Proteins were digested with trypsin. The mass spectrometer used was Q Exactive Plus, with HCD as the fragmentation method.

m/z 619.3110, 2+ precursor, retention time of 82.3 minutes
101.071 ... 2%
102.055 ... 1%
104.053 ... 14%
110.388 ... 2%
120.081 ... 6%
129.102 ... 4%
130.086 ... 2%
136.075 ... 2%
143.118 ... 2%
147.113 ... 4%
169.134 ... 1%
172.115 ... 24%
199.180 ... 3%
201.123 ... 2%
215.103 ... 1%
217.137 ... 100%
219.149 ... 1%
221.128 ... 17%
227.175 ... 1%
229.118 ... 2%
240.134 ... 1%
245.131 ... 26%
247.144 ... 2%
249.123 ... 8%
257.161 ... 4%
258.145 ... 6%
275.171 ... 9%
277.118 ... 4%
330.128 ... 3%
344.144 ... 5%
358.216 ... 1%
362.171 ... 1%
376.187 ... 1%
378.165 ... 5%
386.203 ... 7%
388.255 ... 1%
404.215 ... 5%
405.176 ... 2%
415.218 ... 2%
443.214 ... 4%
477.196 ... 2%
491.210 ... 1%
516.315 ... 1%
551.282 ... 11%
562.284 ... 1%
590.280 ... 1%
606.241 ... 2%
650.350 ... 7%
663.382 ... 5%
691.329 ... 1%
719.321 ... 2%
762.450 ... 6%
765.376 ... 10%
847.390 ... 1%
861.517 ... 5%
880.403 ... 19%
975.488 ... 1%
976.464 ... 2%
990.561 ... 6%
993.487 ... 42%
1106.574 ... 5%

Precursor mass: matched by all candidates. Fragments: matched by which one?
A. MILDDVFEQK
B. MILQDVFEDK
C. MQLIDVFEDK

A: MILDDVFEQK. b and y ion matches: 11 for A, 7 for B and 3 for C.

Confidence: near certain
Labelled peaks:
- 101.071: Q immonium
- 102.055: E immonium
- 104.053: M immonium
- 120.081: F immonium
- 129.102: y1-H2O
- 130.086: y1-NH3
- 147.113: y1
- 199.180: internal IL-CO
- 201.123: internal LD-CO
- 215.103: internal DV
- 217.137: a2
- 219.149: internal VF-CO
- 227.175: internal IL
- 229.118: internal LD
- 245.131: b2
- 247.144: internal VF
- 257.161: y2-H2O
- 258.145: y2-NH3
- 275.171: y2
- 277.118: internal FE
- 330.128: internal DDV
- 344.144: internal LDD
- 358.216: b3
- 362.171: internal DVF
- 376.187: internal VFE
- 386.203: y3-H2O
- 404.215: y3
- 405.176: internal FEQ
- 443.214: internal LDDV
- 477.196: internal DDVF
- 491.210: internal DVFE
- 551.282: y4
- 650.350: y5
- 765.376: y6
- 880.403: y7
- 976.464: y8-NH3
- 993.487: y8
- 1106.574: y9
Further peaks fit a co-eluting peptide: TFEVVFQQLK, 2+, precursor 619.84. Ions: b2 249.123, b3 378.165, y3 388.255, y4 516.315, y5 663.382, y6 762.450, y7 861.517, y8 990.561